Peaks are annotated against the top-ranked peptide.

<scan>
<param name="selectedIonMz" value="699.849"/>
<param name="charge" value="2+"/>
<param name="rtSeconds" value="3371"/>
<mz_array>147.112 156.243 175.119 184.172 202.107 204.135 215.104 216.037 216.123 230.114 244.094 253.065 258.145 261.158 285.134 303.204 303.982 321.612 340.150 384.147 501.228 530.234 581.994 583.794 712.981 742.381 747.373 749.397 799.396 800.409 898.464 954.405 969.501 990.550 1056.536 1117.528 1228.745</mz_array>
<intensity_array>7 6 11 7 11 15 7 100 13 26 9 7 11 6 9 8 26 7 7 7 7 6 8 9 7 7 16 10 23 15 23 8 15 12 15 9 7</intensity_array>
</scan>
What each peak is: 147.112 y1 +K; 204.135 y2 +G; 303.204 y3 +V; 742.381 y6 +FEY; 799.396 y7 +G; 898.464 y8 +V; 969.501 y9 +A; 1056.536 y10 +S; 215.104 b2 +VD; 501.228 b5 +QSA; 583.794 y11-H2O²⁺; 258.145 int. SAV
Proposed peptides:
* VDQSAVGFEYVGK | 99%
Mods: none; Monoisotopic mass: 1397.6827 Da; Intensity explained: 30%; Bonds covered: 9 of 12; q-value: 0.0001

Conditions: The sample analysed here came from Danio rerio. Study of the role of Bbs1/BBSome in zebrafish photoreceptor outer segment protein composition. Outer segments were mechanically isolated and sucrose-gradient enriched from adult (5 month) zygotic bbs1 mutants and wild-type sibling controls (4 pooled samples each) and analysed by label-free quantitative proteomics. Sample conditions: material: photoreceptor outer segments (retina); genotype: bbs1 knockout; time: adult, 5 months; extract: sucrose gradient enriched outer segments. The proteins had been digested by trypsin. Precursors were fragmented using HCD; instrument: Q Exactive HF.